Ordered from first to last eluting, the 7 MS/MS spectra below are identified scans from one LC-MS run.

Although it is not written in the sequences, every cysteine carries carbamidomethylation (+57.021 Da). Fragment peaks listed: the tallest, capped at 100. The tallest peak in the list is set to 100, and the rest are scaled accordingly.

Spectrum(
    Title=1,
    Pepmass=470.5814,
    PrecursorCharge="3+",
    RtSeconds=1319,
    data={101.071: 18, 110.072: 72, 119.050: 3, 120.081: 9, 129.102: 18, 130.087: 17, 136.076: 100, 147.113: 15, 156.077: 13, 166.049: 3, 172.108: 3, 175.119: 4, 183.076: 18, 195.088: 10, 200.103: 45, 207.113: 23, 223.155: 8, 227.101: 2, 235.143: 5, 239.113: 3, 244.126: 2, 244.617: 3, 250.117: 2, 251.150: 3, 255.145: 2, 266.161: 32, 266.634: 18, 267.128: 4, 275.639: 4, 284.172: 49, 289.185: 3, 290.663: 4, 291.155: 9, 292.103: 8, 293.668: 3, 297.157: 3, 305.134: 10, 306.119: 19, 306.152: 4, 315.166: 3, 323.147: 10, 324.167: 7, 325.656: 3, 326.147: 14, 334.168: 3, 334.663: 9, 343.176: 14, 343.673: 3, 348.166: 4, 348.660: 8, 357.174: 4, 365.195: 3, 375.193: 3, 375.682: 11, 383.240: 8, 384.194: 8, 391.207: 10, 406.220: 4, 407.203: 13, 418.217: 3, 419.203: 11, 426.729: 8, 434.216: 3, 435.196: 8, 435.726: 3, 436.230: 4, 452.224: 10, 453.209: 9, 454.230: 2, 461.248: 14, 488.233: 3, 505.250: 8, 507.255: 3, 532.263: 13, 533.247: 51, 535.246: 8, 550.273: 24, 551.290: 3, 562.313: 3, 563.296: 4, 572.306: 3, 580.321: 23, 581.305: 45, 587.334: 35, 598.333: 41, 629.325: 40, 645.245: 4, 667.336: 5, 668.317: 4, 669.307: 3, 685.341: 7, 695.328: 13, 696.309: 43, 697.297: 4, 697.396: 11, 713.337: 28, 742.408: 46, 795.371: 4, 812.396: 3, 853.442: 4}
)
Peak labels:
y1 147.11
y2 284.17
y3 383.24
y5 598.33
y6 697.40
b3 323.15
b4 436.23
b5 550.27
b5^2 275.64
b6 713.34
b6^2 357.17
y1-H2O 129.10
y1-NH3 130.09
y2-H2O 266.16
y5-H2O 580.32
y5-NH3 581.31
y5-H2O^2 290.66
y5-NH3^2 291.16
b3-H2O 305.13
b3-NH3 306.12
b4-H2O 418.22
b4-NH3 419.20
b5-H2O 532.26
b5-NH3 533.25
b5-H2O^2 266.63
b5-NH3^2 267.13
b6-H2O 695.33
b6-NH3 696.31
b6-H2O^2 348.17
b6-NH3^2 348.66
b7-NH3 795.37
b9-H2O^2 505.25
a1 101.07
a6 685.34
int(GH) 195.09
int(HI-CO) 223.16
int(HI) 251.15
int(VQS-H2O) 297.16
int(VQS) 315.17
int(SVH) 324.17
int(HIN) 365.20
int(QSVH) 452.22
imm(H) 110.07
imm(Y) 136.08
Interpretation: QGHINYVQSVHK
Conf.: very strong

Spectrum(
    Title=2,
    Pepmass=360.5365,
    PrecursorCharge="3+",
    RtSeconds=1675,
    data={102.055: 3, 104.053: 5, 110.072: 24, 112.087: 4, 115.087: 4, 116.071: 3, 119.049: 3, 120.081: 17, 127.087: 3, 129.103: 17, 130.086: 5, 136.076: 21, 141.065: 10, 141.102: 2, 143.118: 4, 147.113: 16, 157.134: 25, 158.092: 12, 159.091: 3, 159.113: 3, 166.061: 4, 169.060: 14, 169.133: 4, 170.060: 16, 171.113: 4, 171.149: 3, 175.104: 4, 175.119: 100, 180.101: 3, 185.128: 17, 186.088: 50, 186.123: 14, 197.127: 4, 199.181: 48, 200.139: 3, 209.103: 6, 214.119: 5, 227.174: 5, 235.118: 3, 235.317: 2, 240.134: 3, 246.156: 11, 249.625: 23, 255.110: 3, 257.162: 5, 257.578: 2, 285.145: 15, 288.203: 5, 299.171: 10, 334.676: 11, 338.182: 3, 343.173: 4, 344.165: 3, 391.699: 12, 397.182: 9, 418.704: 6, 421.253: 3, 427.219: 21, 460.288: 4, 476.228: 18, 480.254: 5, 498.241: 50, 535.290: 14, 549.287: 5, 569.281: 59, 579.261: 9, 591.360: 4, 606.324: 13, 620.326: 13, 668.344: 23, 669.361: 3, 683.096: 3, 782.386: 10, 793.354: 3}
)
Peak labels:
y1 175.12
y4 569.28
y4^2 285.15
y5 668.34
y5^2 334.68
b2 186.09
b3 299.17
b2-NH3 169.06
a2 158.09
imm(E) 102.06
imm(H) 110.07
imm(R-NH3) 112.09
Interpretation: NALLVQHER
Conf.: strong

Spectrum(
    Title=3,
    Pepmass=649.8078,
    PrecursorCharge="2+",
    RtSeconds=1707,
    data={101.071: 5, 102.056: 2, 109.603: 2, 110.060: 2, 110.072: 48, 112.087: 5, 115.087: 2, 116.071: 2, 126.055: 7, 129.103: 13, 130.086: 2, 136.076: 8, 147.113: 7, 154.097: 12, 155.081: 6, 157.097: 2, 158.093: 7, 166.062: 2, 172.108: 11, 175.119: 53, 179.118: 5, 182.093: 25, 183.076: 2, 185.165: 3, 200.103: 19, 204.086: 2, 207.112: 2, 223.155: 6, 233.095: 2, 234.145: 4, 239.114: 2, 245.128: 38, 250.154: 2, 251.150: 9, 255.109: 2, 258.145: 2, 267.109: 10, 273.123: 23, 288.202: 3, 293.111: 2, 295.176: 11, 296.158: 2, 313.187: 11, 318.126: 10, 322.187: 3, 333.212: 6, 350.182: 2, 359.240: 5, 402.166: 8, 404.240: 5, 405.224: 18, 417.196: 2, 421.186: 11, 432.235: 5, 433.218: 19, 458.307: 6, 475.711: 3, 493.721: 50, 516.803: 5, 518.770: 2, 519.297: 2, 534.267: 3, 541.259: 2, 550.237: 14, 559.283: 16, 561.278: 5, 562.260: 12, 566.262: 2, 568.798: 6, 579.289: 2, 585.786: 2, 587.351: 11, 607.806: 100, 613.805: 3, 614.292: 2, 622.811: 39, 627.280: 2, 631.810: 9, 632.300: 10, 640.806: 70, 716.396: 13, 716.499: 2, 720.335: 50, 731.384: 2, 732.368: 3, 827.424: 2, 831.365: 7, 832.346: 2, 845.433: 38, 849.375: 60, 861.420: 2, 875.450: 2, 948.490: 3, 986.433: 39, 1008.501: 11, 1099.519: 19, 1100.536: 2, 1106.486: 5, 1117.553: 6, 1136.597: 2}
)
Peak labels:
y1 175.12
y3 421.19
y6 720.34
y7 849.38
y8 986.43
y8^2 493.72
y9 1099.52
y10^2 585.79
b2 200.10
b3 313.19
b5 579.29
y1-NH3 158.09
y2-NH3 273.12
y7-H2O 831.37
y7-NH3 832.35
y9-H2O^2 541.26
b2-H2O 182.09
b2-NH3 183.08
b3-H2O 295.18
b3-NH3 296.16
b4-H2O 432.24
b4-NH3 433.22
b5-H2O 561.28
b5-NH3 562.26
b7-H2O 731.38
b7-NH3 732.37
b10-H2O 1106.49
a1 101.07
a2 172.11
precursor-H2O^2 640.81
int(LH-CO) 223.16
int(HE-CO) 239.11
int(LH) 251.15
int(HE) 267.11
int(ALH) 322.19
imm(E) 102.06
imm(H) 110.07
imm(R-NH3) 112.09
Interpretation: QALHEAVEMDR
Conf.: strong

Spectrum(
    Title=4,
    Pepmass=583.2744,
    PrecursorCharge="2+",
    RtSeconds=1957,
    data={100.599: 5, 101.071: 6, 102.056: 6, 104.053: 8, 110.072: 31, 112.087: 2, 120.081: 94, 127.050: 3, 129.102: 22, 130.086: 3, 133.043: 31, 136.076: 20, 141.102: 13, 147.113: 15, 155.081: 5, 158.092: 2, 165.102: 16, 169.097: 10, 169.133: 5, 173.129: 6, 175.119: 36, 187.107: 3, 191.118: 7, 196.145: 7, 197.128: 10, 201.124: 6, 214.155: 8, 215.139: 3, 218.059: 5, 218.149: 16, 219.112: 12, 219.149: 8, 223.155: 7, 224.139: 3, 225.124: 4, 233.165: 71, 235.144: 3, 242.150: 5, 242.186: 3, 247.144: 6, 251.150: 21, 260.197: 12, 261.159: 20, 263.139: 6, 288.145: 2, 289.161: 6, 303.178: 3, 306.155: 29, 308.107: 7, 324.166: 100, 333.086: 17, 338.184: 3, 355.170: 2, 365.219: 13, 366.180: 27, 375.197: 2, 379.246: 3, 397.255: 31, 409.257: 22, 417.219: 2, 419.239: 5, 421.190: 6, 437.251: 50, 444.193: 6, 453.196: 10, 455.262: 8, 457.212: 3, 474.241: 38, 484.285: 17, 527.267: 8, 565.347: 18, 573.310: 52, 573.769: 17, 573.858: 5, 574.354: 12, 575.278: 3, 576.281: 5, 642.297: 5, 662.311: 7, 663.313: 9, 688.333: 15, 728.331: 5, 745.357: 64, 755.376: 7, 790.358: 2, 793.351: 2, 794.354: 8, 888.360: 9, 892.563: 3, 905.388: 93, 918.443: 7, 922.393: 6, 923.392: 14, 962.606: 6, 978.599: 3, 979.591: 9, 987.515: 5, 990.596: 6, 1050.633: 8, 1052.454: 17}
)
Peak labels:
y1 175.12
y2 289.16
y3 417.22
y4 474.24
y5 573.31
y6 688.33
y7 745.36
y8 905.39
y8^2 453.20
y9 1052.45
b2 261.16
b3 421.19
y1-NH3 158.09
y4-NH3 457.21
y7-NH3 728.33
y8-NH3 888.36
y8-H2O^2 444.19
a2 233.17
int(CGD) 333.09
imm(Q) 101.07
imm(R-NH3) 112.09
imm(F) 120.08
imm(C(cam)) 133.04
Interpretation: IFCGDVGQNR
Conf.: very strong

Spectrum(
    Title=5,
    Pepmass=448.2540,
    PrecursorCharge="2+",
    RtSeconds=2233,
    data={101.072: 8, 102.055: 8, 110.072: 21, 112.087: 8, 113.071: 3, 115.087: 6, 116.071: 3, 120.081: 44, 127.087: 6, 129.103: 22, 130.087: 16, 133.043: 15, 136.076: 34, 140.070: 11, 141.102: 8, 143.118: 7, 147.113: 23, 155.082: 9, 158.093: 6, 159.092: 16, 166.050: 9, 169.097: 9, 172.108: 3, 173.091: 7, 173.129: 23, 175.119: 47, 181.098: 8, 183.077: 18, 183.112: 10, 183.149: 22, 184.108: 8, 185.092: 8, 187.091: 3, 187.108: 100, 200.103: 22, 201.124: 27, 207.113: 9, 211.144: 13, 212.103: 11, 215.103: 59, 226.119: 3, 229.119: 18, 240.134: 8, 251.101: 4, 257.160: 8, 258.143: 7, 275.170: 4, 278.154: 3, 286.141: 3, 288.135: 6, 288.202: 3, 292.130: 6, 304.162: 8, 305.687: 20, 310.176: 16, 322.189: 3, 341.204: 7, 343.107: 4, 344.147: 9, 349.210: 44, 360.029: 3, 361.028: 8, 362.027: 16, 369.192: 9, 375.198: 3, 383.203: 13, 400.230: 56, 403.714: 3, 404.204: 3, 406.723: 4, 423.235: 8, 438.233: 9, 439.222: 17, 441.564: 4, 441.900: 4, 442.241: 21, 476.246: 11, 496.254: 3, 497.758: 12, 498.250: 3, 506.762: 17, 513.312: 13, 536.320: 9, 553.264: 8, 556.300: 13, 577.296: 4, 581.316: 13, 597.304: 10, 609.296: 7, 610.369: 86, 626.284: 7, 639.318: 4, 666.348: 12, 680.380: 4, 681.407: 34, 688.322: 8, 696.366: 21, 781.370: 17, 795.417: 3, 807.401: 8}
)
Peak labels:
y1 175.12
y3 400.23
y4 513.31
y4^2 257.16
y5 610.37
y5^2 305.69
y6 681.41
y6^2 341.20
b2 215.10
b3 286.14
y1-NH3 158.09
y3-NH3 383.20
a2 187.11
a3 258.14
imm(Q) 101.07
imm(R-NH3) 112.09
Interpretation: DVAPLPQR
Conf.: very strong

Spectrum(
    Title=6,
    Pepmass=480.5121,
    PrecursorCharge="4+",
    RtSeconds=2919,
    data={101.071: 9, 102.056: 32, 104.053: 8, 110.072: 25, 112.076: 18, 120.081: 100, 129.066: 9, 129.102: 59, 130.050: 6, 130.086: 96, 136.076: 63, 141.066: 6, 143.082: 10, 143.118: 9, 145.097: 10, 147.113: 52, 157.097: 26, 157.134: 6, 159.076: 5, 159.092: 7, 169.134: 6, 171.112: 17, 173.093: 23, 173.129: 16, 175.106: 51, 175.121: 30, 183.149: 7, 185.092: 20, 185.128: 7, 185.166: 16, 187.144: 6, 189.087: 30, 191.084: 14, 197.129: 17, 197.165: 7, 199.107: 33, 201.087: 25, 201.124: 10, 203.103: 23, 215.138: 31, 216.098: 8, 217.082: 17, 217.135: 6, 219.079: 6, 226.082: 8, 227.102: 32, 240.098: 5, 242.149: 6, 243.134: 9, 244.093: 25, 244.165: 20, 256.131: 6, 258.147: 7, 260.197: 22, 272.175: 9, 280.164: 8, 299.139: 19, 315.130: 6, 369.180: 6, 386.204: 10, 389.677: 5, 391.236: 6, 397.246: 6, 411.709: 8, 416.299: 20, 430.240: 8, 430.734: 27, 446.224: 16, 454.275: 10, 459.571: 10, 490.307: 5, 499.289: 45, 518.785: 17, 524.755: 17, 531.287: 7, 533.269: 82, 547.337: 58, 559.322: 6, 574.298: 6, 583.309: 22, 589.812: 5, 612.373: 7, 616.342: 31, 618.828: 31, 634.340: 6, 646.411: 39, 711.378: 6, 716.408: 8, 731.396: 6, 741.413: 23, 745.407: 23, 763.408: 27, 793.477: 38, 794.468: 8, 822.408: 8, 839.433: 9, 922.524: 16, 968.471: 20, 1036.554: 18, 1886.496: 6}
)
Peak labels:
y1 147.11
y2 260.20
y4 454.28
y6 711.38
y7 839.43
y8 968.47
y9^2 533.27
y10^2 589.81
b2 258.15
b3 386.20
b4 499.29
b5 612.37
b6 741.41
y1-H2O 129.10
y1-NH3 130.09
y7-NH3 822.41
y7-NH3^2 411.71
y9-NH3^2 524.76
b3-NH3 369.18
b3-NH3^2 185.09
int(QEG) 315.13
imm(Q) 101.07
imm(E) 102.06
imm(H) 110.07
Interpretation: KEQLLELPEQQEGHLK
Conf.: very strong

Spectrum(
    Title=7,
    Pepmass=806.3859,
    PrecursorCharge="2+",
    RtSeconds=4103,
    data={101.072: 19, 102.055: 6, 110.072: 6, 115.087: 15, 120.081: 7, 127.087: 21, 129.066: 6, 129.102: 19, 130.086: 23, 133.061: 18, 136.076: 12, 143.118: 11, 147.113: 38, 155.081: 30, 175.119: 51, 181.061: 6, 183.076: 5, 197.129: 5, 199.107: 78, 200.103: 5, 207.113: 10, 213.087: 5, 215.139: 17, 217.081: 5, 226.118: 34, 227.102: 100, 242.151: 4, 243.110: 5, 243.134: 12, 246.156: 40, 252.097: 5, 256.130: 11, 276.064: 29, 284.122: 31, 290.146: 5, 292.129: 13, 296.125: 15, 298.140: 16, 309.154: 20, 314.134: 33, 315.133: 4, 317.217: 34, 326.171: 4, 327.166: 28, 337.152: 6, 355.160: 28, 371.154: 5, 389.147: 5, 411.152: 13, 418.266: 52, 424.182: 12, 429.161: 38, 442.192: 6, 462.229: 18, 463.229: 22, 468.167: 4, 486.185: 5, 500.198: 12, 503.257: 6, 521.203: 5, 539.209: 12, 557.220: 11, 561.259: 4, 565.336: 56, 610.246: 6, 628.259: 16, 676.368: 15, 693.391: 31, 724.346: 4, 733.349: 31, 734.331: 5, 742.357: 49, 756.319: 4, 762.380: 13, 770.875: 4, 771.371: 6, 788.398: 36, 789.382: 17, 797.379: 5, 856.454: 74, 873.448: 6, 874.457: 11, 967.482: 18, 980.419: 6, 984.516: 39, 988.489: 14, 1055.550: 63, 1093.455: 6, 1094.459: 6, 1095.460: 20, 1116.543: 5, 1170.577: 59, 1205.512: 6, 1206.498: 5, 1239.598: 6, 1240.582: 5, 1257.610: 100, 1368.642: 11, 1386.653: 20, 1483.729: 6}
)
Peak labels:
y1 147.11
y3 317.22
y4 418.27
y5 565.34
y6 693.39
y7 856.45
y8 984.52
y9 1055.55
y10 1170.58
y11 1257.61
y12 1386.65
y13^2 742.36
y14^2 770.88
b2 129.07
b3 226.12
b4 355.16
b5 442.19
b6 557.22
b7 628.26
b8 756.32
y1-H2O 129.10
y1-NH3 130.09
y6-NH3 676.37
y8-NH3 967.48
y11-H2O 1239.60
y11-NH3 1240.58
y12-H2O 1368.64
y13-H2O^2 733.35
b4-H2O 337.15
b5-H2O 424.18
b6-H2O 539.21
b7-H2O 610.25
a2 101.07
a4 327.17
precursor-H2O^2 797.38
int(GP-CO) 127.09
int(GP) 155.08
int(PE-CO) 199.11
int(AQ) 200.10
int(ES) 217.08
int(PE) 227.10
int(GPE) 284.12
int(QY) 292.13
int(PES-H2O) 296.13
int(PES) 314.13
int(GPES) 371.15
int(PESD) 429.16
int(PESDA) 500.20
imm(E) 102.06
imm(F) 120.08
imm(Y) 136.08
y14^2 iso1 771.37
Interpretation: AGPESDAQYQFTGIK
Conf.: very strong

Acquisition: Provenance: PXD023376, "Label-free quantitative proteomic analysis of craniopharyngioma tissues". In terms of species, the sample is from Homo sapiens. The sample: material: tumor tissue; clinical group: adamantinomatous craniopharyngioma. Proteins were subjected to digestion with trypsin. Instrument: Q Exactive Plus, HCD.